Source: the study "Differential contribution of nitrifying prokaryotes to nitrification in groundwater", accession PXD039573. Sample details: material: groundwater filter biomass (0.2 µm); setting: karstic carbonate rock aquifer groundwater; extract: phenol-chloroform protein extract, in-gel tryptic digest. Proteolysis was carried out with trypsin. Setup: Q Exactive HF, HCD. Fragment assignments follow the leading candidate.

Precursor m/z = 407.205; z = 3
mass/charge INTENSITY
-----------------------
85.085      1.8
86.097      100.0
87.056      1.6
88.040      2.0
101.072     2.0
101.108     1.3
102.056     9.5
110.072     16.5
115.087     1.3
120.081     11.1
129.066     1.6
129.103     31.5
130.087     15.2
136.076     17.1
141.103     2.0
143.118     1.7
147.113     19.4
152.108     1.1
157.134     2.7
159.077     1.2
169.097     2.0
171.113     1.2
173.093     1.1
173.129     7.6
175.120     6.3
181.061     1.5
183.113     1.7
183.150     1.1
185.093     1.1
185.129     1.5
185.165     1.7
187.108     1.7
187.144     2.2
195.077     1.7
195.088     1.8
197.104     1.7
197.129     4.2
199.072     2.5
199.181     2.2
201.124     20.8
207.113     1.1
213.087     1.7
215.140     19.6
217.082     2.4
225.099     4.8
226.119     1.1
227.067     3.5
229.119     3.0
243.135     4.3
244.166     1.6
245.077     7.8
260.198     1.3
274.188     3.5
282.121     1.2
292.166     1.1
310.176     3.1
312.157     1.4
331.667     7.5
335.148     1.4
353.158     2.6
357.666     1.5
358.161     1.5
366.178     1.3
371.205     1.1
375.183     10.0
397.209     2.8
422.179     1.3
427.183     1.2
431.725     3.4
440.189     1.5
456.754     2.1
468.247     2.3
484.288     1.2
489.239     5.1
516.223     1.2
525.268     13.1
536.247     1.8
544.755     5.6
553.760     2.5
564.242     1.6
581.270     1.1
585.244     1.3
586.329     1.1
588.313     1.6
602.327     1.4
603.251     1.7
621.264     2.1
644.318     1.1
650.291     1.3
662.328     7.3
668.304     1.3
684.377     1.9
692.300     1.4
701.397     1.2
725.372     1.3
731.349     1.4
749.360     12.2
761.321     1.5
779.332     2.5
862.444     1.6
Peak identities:
147.113  y1
310.176  y2
397.209  y3
468.247  y4
525.268  y5
662.328  y6
331.667  y6^2+
749.360  y7
375.183  y7^2+
862.444  y8
431.725  y8^2+
489.239  y9^2+
553.760  y10^2+
243.135  b2
358.161  b3
129.103  y1-H2O
130.087  y1-NH3
292.166  y2-H2O
644.318  y6-H2O
731.349  y7-H2O
366.178  y7-H2O^2+
544.755  y10-H2O^2+
215.140  a2
101.072  GA-CO internal
129.066  GA internal
159.077  AS internal
173.129  IS-CO internal
183.113  IS-H2O internal
195.088  HG internal
197.104  SH-CO internal
201.124  IS internal
217.082  ED-CO internal
225.099  SH internal
227.067  ED-H2O internal
229.119  DI internal
245.077  ED internal
282.121  SHG internal
353.158  SHGA internal
86.097  imm. L/I
88.040  imm. D
101.108  imm. K
102.056  imm. E
110.072  imm. H
136.076  imm. Y
Suggested sequence: LEDISHGASYK - secure
Modified residues: none
Molecular formula: C53H82N14O19
Monoisotopic mass: 1218.5881 Da
Intensity explained: 78%
Bond coverage: 10 of 10
Neutral mass: 1218.593 Da
Order not shown by the fragments: none